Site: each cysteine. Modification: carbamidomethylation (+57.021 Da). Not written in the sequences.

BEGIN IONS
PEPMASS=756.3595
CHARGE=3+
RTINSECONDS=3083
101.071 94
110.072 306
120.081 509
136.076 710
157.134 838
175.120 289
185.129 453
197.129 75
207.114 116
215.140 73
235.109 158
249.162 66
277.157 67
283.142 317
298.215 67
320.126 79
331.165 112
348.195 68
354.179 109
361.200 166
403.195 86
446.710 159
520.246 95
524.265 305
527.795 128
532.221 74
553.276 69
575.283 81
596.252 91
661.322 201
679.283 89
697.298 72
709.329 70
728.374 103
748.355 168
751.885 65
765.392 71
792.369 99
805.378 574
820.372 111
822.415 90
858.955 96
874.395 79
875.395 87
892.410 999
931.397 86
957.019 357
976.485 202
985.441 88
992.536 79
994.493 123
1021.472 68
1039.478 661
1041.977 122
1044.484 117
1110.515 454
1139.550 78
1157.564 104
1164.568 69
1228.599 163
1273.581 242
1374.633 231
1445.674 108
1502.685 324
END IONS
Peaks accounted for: y1 +R 175.120; y2 +W 361.200; y3 +Y 524.265; y4 +H 661.322; y4(2+) 331.165; y5 +S 748.355; y6 +G 805.378; y6(2+) 403.195; y7 +S 892.410; y7(2+) 446.710; y8 +F 1039.478; y8(2+) 520.246; y9 +A 1110.515; y10 +Y 1273.581; y11 +T 1374.633; y12 +A 1445.674; y13 +G 1502.685; y14(2+) +H 820.372; y17(2+) +TDN 985.441; y18(2+) +L 1041.977; b2 +AL 185.129; b3 +L 298.215; b7 765.392; b8 +G 822.415; b10 +AT 994.493; b11 +Y 1157.564; b12 +A 1228.599; y7-H2O 874.395; y8-H2O 1021.472; b10-H2O 976.485; b11-H2O 1139.550; a2 157.134; internal-LT-H2O 197.129; internal-YA-CO 207.114; internal-LT 215.140; internal-YA 235.109; imm. H 110.072; imm. F 120.081; imm. Y 136.076; y7-H2O+i 875.395
Best candidate: ALLTDNHGATYAFSGSHYWR
Conf.: secure, 99%
Mods: none | Formula: C103H143N29O30 | Calculated monoisotopic mass: 2266.0556 Da | Precursor mass error: +0.5 ppm | Backbone bonds with an ion: 16 of 19 | Protein match: Hemopexin (HPX, A0A6J2C3G1) | Location: 266-285 | Taxon: Zalophus californianus | Neutral mass: 2266.057 Da | Peptide ends: one end was not made by the enzyme

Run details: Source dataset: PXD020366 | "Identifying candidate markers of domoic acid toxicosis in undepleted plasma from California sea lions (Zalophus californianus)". The origin of the sample is Zalophus californianus. Recorded for this sample: material: plasma, undepleted. Cleavage enzyme: trypsin. MS/MS acquired on Orbitrap Fusion Lumos.